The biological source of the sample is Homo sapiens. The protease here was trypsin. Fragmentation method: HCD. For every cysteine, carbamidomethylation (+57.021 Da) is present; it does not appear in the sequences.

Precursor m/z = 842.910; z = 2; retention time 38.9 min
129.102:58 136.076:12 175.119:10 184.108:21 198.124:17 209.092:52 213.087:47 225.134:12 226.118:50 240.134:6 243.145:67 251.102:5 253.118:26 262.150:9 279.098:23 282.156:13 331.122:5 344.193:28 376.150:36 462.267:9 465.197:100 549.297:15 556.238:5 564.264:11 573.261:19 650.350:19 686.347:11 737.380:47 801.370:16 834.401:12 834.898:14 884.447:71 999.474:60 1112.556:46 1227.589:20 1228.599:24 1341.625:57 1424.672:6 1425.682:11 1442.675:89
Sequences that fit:
- NKTNDLDFSTSSLSR: 0.99
Modified residues: none
Formula: C69H113N21O28
Monoisotopic mass: 1683.8064 Da
Explained intensity: 62%
Bonds covered: 12 of 14
Source protein: Zinc finger MYM-type protein 5 (ZMYM5, Q9UJ78)
Observed mass: 1683.805 Da
Order not fixed by the main ion series: N1-K2, S12-L13
What each peak is: 175.119 (y1); 225.134 (b2-H2O); 226.118 (b2-NH3); 243.145 (b2); 262.150 (y2); 331.122 (int. TND); 344.193 (b3); 462.267 (y4); 549.297 (y5); 556.238 (b5-NH3); 573.261 (b5); 650.350 (y6); 686.347 (b6); 737.380 (y7); 801.370 (b7); 834.401 (parent-NH3 2+); 834.898 (parent-NH3 2+ iso1); 884.447 (y8); 999.474 (y9); 1112.556 (y10); 1227.589 (y11); 1228.599 (y11 iso1); 1341.625 (y12); 1424.672 (y13-H2O); 1442.675 (y13)